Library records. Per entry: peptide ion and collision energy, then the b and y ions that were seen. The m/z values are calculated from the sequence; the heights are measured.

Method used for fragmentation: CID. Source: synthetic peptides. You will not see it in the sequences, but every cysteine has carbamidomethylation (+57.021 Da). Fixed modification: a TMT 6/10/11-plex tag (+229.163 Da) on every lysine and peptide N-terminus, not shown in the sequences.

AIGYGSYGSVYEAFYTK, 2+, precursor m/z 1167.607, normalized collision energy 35
376.2757 390 y1
414.2914 420 b2
471.3128 400 b3
477.3234 509 y2
625.3369 10 y8++
634.3762 470 b4
640.3867 629 y3
691.3976 320 b5
778.4297 480 b6
778.8953 180 y11++
787.4551 799 y4
850.9221 60 y13++
858.4922 919 y5
932.4537 40 y14++
941.4930 390 b7
987.5349 509 y6
998.5145 420 b8
1017.5065 70 y16++
1085.5465 709 b9
1150.5981 999 y7
1184.6149 390 b10
1249.6666 400 y8
1336.6986 270 y9
1347.6782 360 b11
1393.7201 859 y10
1476.7208 729 b12
1547.7579 420 b13
1556.7834 460 y11
1643.8154 270 y12
1694.8263 500 b14
1700.8369 450 y13
1857.8896 170 b15
1863.9003 120 y14
1920.9218 420 y15
1958.9374 140 b16

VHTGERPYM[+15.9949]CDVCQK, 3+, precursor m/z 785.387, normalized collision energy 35
329.2386 100 b1
723.3249 200 y9++
753.4092 999 b5
796.3633 300 b11++
894.4075 100 y12++
944.9313 100 y13++
1013.4608 400 y14++

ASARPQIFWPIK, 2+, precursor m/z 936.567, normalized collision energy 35
301.2073 10 b1
376.2757 519 y1
388.2393 30 b2
459.2765 40 b3
489.3598 80 y2
550.8243 40 b8++
586.4125 999 y3
615.3776 180 b4
643.8640 120 b9++
692.3904 210 b10++
707.4321 30 y9++
742.9506 70 y10++
748.9324 110 b11++
772.4919 300 y4
786.4666 90 y11++
840.4889 50 b6
919.5603 180 y5
953.5730 80 b7
1032.6444 60 y6
1100.6414 280 b8
1257.7557 420 y8
1286.7207 919 b9
1383.7734 20 b10
1413.8568 20 y9
1484.8939 20 y10
1496.8575 579 b11
1571.9259 30 y11

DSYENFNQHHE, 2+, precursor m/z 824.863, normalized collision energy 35
285.1194 190 y2
345.1971 150 b1
422.1783 110 y3
432.2292 30 b2
550.2368 30 y4
595.2925 70 b3
609.2521 10 y9++
652.7682 60 y10++
664.2798 100 y5
682.8071 420 b9++
724.3351 220 b4
751.3365 999 b10++
838.3781 110 b5
925.3911 100 y7
985.4465 140 b6
1054.4337 30 y8
1099.4894 230 b7
1217.4971 20 y9
1227.5480 549 b8
1304.5291 150 y10
1364.6068 460 b9

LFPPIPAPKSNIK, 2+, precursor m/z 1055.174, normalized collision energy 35
343.2543 130 b1
376.2757 50 y1
489.3598 40 y2
490.3227 430 b2
572.8763 60 y6++
587.3754 50 b3
603.4027 10 y3
656.9213 300 y8++
684.4282 10 b4
690.4348 30 y4
713.4633 50 y9++
753.9761 10 b10++
761.9897 30 y10++
797.5123 320 b5
810.9975 999 b11++
867.5396 60 b12++
884.0503 310 y12++
965.6022 80 b7
1144.7454 200 y6
1215.7825 30 y7
1312.8353 729 y8
1419.9128 20 b9
1425.9193 30 y9
1522.9722 130 y10
1620.0249 779 y11
1620.9878 490 b11
1734.0718 30 b12
1767.0933 120 y12

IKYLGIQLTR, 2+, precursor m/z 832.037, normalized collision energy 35
276.1666 20 y2
315.7003 60 y5++
343.2543 130 b1
344.2110 20 y6++
389.2507 30 y3
482.2847 10 y8++
517.3093 290 y4
573.8862 240 b6++
630.3933 70 y5
637.9155 999 b7++
660.9137 290 y9++
687.4148 270 y6
694.4575 519 b8++
700.5121 320 b2
744.9813 350 b9++
800.4988 420 y7
863.5755 240 b3
963.5622 400 y8
976.6595 230 b4
1033.6810 200 b5
1146.7651 260 b6
1274.8236 190 b7
1320.8201 360 y9
1387.9077 90 b8
1488.9554 240 b9

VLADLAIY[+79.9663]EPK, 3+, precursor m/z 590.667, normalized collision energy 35
237.1679 70 y2++
301.6892 20 y3++
329.2386 10 b1
376.2757 140 y1
423.2040 30 y4++
473.3285 999 y2
479.7460 500 y5++
513.3598 20 b3
515.2646 90 y6++
571.8066 90 y7++
602.3711 110 y3
628.3867 50 b4
629.3201 10 y8++
741.4708 160 b5
812.5079 809 b6
845.4008 380 y4
925.5920 280 b7
958.4848 30 y5
1168.6217 30 b8
1297.6642 30 b9